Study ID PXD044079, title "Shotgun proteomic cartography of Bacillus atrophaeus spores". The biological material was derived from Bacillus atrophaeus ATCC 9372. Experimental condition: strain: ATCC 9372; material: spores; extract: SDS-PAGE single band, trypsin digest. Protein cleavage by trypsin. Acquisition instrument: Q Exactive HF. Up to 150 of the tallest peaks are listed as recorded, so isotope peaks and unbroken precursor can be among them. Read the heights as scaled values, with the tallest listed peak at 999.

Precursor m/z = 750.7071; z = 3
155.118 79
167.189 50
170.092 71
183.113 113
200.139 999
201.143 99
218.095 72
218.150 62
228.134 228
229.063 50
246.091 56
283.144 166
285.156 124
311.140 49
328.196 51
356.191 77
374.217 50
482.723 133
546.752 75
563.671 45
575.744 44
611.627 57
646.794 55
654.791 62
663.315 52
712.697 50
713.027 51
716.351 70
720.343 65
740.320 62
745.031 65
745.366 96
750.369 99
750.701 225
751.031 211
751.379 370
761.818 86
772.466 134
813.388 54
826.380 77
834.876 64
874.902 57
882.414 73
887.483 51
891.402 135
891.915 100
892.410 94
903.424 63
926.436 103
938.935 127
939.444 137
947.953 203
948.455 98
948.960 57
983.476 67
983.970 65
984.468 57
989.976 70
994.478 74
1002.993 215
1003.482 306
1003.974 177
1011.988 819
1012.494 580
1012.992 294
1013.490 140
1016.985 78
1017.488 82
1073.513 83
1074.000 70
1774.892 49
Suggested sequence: NIGAILQTDQAEADKNIAQAK + a calcium ion in place of two protons (+37.947 Da) (site open) (prob. 0.40) / another sequence or form (prob. 0.60)
Observed mass: 2249.099 Da
Explained peaks:
200.14  a2
201.14  a2 13C
218.15  y2
228.13  b2
285.16  b3
328.20  y3-H2O
356.19  b4
745.03  precursor-NH3+++
745.37  precursor-NH3+++ 13C
750.70  precursor+++
751.03  precursor+++ 13C
772.47  y7
834.88  y15++
882.41  y16-H2O++
887.48  y8
947.95  y17++
948.46  y17++ 13C
948.96  y17++ 13C2
983.48  y18++
983.97  y18++ 13C
984.47  y18++ 13C2
1002.99  y19-H2O++
1003.48  y19-NH3++
1011.99  y19++
1012.49  y19++ 13C
1012.99  y19++ 13C2
1013.49  y19++ 13C3
1016.99  b19++
1017.49  b19++ 13C